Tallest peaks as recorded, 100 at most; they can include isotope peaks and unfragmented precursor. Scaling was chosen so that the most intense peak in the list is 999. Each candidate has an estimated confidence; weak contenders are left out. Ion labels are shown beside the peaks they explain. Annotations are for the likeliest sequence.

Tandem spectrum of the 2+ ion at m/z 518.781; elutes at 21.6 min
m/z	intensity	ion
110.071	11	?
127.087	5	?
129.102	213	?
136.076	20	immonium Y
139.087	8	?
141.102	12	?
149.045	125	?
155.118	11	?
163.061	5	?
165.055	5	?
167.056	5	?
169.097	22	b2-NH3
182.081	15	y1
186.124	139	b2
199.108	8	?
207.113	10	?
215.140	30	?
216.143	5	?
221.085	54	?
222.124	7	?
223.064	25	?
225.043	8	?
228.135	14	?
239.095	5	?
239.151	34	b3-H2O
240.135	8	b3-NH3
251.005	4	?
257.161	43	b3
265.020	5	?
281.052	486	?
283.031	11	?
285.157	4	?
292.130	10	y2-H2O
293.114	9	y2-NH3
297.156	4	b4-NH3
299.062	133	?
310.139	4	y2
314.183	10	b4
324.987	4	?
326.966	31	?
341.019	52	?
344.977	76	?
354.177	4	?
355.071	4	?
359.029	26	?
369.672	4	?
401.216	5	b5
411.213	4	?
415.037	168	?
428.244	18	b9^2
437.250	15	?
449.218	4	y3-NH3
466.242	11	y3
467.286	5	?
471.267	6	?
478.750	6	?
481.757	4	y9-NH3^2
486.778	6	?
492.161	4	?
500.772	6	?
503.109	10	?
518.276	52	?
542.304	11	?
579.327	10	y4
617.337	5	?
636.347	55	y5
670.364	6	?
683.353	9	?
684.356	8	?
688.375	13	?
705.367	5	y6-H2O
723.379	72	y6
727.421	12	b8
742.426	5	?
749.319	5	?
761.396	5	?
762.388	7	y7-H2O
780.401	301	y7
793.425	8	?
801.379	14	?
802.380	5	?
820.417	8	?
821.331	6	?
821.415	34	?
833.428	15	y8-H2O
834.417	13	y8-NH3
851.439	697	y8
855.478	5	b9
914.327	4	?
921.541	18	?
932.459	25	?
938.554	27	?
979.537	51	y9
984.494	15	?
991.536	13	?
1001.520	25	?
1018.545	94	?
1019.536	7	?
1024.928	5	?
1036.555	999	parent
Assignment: GKAGSGLRQY
Reliability: 0.99
Modifications: none
Elemental formula: C44H73N15O14
Matched intensity: 56%
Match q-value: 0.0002
Organism: Homo sapiens

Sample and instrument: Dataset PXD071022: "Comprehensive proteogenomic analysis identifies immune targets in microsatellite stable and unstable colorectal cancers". Taxonomy: Homo sapiens. Sample conditions: material: primary tumor tissue (colon); clinical group: colorectal adenocarcinoma; extract: HLA class I peptides (W6/32 immunoprecipitation). No enzymatic digestion preceded the measurement of these peptides. The mass spectrometer was Orbitrap Ascend.